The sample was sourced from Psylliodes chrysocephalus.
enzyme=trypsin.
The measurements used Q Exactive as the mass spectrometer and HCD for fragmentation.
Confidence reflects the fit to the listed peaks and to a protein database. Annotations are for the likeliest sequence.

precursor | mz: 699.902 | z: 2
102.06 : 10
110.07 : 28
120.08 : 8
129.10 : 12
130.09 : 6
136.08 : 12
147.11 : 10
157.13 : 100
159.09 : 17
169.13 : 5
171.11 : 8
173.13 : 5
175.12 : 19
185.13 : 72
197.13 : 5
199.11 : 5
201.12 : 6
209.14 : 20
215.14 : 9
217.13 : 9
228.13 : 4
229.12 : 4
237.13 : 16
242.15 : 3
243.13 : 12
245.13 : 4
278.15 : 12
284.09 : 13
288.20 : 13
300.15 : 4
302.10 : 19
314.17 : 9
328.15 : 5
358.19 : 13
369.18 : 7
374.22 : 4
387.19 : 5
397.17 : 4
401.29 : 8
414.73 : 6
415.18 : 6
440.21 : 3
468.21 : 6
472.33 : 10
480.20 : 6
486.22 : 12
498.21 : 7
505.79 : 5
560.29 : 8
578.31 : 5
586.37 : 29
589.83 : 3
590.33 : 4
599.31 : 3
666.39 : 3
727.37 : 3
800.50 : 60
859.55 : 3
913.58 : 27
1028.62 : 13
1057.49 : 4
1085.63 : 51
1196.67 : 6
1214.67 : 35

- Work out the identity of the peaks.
  102.06: imm(E) | 157.13: a(2) | 175.12: y(1) | 185.13: b(2) | 197.13: int LT-H2O | 201.12: int DL-CO | 215.14: int LT | 228.13: int LN | 229.12: int DL | 243.13: int LE | 284.09: int EGD-H2O | 288.20: y(2) | 300.15: int LEG | 302.10: int EGD | 314.17: b(3) | 387.19: int GDLT | 401.29: y(3) | 415.18: int LEGD | 468.21: b(5)-H2O | 472.33: y(4) | 486.22: b(5) | 586.37: y(5) | 800.50: y(7) | 913.58: y(8) | 1028.62: y(9) | 1085.63: y(10) | 1196.67: y(11)-H2O | 1214.67: y(11)

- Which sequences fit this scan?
  ALEGDLTLNAILR
Match confidence: secure

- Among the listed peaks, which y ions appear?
  y1, y2, y3, y4, y5, y7, y8, y9, y10 and y11.

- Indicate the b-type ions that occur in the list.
  b2, b3 and b5.